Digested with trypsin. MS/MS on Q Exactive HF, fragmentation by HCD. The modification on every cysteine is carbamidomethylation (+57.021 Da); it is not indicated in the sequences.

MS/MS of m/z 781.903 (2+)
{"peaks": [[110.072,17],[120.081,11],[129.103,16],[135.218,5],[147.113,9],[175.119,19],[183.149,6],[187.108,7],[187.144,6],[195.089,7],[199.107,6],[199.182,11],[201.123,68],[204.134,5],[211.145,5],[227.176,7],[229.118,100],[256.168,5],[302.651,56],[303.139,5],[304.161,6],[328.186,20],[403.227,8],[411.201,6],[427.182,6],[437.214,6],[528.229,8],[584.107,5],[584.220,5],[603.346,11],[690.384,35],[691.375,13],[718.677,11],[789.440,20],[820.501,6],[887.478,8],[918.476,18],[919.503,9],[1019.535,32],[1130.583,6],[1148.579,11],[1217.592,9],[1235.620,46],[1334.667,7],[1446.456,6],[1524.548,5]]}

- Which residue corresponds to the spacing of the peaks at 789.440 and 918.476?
  Delta = 129.036; match: glutamate (E) (residue mass 129.043).

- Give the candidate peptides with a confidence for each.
  DLVSETEVSSLVER (confidence 99%)

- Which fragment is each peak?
  175.119 y1; 187.108 VS internal; 201.123 a2; 229.118 b2; 304.161 y2; 328.186 b3; 403.227 y3; 603.346 y5; 690.384 y6; 789.440 y7; 918.476 y8; 1019.535 y9; 1130.583 y10-H2O; 1148.579 y10; 1217.592 y11-H2O; 1235.620 y11; 1334.667 y12

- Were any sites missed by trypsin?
  Missed cleavages: none.

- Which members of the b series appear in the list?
  b2 and b3.

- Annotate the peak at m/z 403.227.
  Ion: y3. m/z: 403.227. Corresponds to the last 3 residues (VER), charge 1+.